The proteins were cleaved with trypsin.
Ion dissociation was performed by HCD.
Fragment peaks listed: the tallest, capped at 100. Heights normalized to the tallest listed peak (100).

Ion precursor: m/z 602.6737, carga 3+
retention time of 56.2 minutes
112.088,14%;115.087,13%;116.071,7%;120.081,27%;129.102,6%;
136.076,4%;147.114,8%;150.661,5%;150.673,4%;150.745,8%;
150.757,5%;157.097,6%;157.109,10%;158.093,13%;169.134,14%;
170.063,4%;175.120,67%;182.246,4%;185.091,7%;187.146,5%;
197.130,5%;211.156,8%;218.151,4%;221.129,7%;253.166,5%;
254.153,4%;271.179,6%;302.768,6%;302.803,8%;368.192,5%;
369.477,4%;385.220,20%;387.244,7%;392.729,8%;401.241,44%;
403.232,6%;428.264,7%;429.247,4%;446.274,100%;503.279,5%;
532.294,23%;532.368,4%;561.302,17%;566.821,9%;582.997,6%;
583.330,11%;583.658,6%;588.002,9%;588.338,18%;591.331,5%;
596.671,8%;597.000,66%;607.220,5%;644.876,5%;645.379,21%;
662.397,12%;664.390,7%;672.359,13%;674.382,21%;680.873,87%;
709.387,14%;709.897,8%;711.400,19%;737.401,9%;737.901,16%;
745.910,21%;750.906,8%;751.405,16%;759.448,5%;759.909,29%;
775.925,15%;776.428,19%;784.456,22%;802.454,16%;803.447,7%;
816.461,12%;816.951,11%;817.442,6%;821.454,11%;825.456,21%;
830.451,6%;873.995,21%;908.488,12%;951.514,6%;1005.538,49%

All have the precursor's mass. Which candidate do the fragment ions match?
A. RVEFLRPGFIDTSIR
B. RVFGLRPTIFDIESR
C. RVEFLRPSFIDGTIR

Candidate C, RVEFLRPSFIDGTIR. b and y ions matched: 13 for A, 4 for B and 20 for C.

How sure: 0.99
Ions assigned:
112.088,imm(R-NH3)
120.081,imm(F)
157.097,internal PS-CO
157.109,y1-H2O
158.093,y1-NH3
175.120,y1
185.091,internal PS
271.179,y2-NH3
368.192,b3-NH3
385.220,b3
392.729,b6-NH3++
401.241,b6++
428.264,y4-H2O
429.247,y4-NH3
446.274,y4
503.279,y9++
532.294,b4
561.302,y5
566.821,b9++
596.671,p-H2O+++
597.000,p-NH3+++
645.379,b5
672.359,b11-NH3++
674.382,y6
680.873,b11++
709.387,b12++
711.400,y12++
750.906,b13-H2O++
751.405,b13-NH3++
759.909,b13++
775.925,y13++
776.428,y13++ 13C
784.456,b6-NH3
803.447,y7-H2O
816.461,b14++
816.951,y14-NH3++
821.454,y7
825.456,y14++
908.488,y8
1005.538,y9